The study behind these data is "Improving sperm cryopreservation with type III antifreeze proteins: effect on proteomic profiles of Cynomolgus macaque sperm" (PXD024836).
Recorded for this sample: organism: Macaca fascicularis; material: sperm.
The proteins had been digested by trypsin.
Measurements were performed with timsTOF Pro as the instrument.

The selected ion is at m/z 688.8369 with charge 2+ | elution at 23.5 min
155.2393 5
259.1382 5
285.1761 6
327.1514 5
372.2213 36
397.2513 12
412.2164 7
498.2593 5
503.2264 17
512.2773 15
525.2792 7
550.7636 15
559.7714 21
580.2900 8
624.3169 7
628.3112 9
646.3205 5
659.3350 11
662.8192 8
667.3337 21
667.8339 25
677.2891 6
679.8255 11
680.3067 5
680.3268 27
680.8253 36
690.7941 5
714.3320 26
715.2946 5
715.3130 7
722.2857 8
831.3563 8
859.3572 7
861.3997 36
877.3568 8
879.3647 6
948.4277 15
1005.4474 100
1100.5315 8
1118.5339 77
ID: SK[Carbamyl]LGSFSDDLHK
Estimated confidence: 80%
Competing matches: [Carbamyl]-SKLGSFSDDLHK [10%]
Observed mass: 1375.659 Da
Assignments, taking the likeliest candidate: b2 = 259.14 | b3 = 372.22 | y3 = 397.25 | b4-NH3 = 412.22 | b5-H2O = 498.26 | y9 2+ = 503.23 | y4 = 512.28 | y10-H2O 2+ = 550.76 | y10 2+ = 559.77 | precursor-H2O 2+ = 679.83 | precursor-NH3 2+ = 680.33 | precursor-NH3 2+ 13C = 680.83 | y6 = 714.33 | y7 = 861.40 | y8 = 948.43 | y9 = 1005.45 | y10-H2O = 1100.53 | y10 = 1118.53